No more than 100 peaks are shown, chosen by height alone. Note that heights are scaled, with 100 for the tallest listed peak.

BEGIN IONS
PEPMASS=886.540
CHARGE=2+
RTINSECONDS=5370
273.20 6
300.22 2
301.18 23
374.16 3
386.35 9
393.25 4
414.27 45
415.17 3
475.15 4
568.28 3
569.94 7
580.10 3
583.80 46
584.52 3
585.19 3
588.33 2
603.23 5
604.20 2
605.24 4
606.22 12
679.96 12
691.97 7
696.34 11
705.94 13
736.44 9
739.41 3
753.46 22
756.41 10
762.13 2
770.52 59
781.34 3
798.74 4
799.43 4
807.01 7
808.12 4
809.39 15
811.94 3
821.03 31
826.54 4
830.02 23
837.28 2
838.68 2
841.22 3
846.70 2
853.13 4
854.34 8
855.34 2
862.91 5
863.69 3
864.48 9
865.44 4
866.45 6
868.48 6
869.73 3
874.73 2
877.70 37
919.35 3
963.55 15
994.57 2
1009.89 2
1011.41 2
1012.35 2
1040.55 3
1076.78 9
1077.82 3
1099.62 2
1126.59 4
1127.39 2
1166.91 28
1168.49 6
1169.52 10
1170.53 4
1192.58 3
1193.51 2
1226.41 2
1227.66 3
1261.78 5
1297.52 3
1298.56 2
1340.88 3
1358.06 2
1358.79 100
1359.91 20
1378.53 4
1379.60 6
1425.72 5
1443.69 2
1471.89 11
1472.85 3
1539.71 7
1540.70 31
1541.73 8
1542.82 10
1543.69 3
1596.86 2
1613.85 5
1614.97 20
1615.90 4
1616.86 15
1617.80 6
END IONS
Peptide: [TMT6plex]-ALPGQLK[TMT6plex]PFETL, 0.99
Modified residues: a TMT 6/10/11-plex tag on the N-terminus and a TMT 6/10/11-plex tag on K7
Formula: C78[13C]8H140N16[15N]2O21
Intensity explained: 58%
Cleavages seen: 10 of 11
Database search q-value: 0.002
Precursor neutral mass: 1771.065 Da
Specificity: one end was not made by the enzyme
Fragment ions:
273.20	a1
301.18	b1
386.35	a2
414.27	b2
415.17	b2 isotope
568.28	b4
583.80	b7(2+)
588.33	y5-H2O
606.22	y5
679.96	y10(2+)
696.34	b5
705.94	b9(2+)
736.44	y11(2+)
770.52	b10(2+)
809.39	b6
821.03	b11(2+)
877.70	p-H2O(2+)
963.55	y6
1076.78	y7
1077.82	y7 isotope
1166.91	b7
1261.78	y9
1358.79	y10
1359.91	y10 isotope
1471.89	y11
1472.85	y11 isotope

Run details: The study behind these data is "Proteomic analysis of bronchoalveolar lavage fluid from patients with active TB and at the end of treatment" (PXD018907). Organism of origin: Homo sapiens. Recorded for this sample: material: bronchoalveolar lavage fluid supernatant; mixed groups: active TB pretreatment and end of treatment in one TMT set; extract: albumin and IgG depleted, C18 StageTip fractionated peptides; fraction: fraction 8. Enzyme used for proteolysis: trypsin. Tandem mass spectra were obtained on Orbitrap Fusion Lumos by means of CID fragmentation. Fragments were measured at unit resolution, so match them within 0.5 m/z.